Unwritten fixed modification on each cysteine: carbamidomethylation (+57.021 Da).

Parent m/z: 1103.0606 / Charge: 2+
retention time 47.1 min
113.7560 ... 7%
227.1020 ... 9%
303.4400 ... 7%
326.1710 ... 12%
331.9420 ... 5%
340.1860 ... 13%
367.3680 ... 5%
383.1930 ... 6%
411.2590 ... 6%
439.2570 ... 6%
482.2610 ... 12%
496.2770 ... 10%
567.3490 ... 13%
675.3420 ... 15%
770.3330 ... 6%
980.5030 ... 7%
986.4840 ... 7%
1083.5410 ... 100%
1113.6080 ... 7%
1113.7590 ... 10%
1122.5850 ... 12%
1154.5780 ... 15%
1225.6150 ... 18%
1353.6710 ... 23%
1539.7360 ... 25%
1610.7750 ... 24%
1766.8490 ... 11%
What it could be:
- LPEVGVAGEGAAAPPVDVSEANR 0.99
Calculated monoisotopic mass: 2204.1073 Da
Precursor mass error: -0.3 ppm
Matched intensity: 85%
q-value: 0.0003
Protein's organism: Mycobacterium tuberculosis
Order not fixed by the main ion series: L1-E3, G8-E9, G10-A11, P15-D17, V18-R23
Ions assigned: [(227.10, "int. PE"), (326.17, "int. PEV"), (340.19, "b3"), (383.19, "int. PEVG"), (411.26, "a4"), (439.26, "b4"), (482.26, "int. PEVGV"), (496.28, "b5"), (675.34, "y6"), (980.50, "b11"), (986.48, "y9"), (1083.54, "y10"), (1122.59, "b13"), (1154.58, "y11"), (1225.62, "y12"), (1353.67, "y14"), (1539.74, "y16"), (1610.78, "y17"), (1766.85, "y19")]

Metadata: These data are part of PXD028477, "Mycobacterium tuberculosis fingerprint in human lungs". Species listed for the study: Homo sapiens and Mycobacterium tuberculosis H37Rv. Sample details: material: exhaled breath condensate; extract: total protein, trypsin digest. Protein cleavage by trypsin. Analysis was carried out on Q Exactive HF-X.